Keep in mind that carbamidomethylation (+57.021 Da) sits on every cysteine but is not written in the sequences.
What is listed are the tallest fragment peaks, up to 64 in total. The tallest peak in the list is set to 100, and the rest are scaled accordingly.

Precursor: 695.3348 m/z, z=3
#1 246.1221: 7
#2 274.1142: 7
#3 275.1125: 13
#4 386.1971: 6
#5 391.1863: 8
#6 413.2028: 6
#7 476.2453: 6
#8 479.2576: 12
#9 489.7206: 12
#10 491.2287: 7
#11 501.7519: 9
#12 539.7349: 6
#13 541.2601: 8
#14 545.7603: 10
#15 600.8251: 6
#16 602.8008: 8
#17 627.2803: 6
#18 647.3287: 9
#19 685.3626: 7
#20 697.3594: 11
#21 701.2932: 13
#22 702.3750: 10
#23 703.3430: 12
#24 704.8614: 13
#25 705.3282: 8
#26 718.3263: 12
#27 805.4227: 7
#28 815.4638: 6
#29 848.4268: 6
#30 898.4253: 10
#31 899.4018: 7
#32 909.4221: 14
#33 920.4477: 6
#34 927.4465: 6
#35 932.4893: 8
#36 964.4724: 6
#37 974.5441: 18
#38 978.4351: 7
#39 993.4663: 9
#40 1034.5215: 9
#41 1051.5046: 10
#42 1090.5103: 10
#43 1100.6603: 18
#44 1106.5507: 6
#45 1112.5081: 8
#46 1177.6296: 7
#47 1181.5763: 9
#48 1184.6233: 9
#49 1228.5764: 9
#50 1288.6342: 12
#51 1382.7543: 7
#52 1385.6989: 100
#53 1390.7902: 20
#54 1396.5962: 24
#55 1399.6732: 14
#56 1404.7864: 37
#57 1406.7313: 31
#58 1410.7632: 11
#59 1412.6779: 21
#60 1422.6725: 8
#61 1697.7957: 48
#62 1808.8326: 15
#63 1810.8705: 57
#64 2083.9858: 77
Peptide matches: {"SWLFQHIGHPYPTEDEK": "90%"}
Modifications: none
Monoisotopic mass: 2082.9799 Da
Share of listed intensity explained: 31%
Cleavages seen: 7 of 16
Observed mass: 2082.983 Da
Annotation: [(246.1221, "a2"), (274.1142, "b2"), (391.1863, "y3"), (476.2453, "b8-H2O 2+"), (489.7206, "y8 2+"), (701.2932, "y6-NH3"), (718.3263, "y6"), (978.4351, "y8"), (1106.5507, "b9"), (1422.6725, "y12"), (1697.7957, "y14"), (1808.8326, "b15"), (1810.8705, "y15"), (2083.9858, "p")]

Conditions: This sample is of Mus musculus origin. The digestion used trypsin. Which instrument? timsTOF Pro 2. These are deconvoluted peaks, so an ion of higher charge, the precursor included, can appear at its 1+ m/z.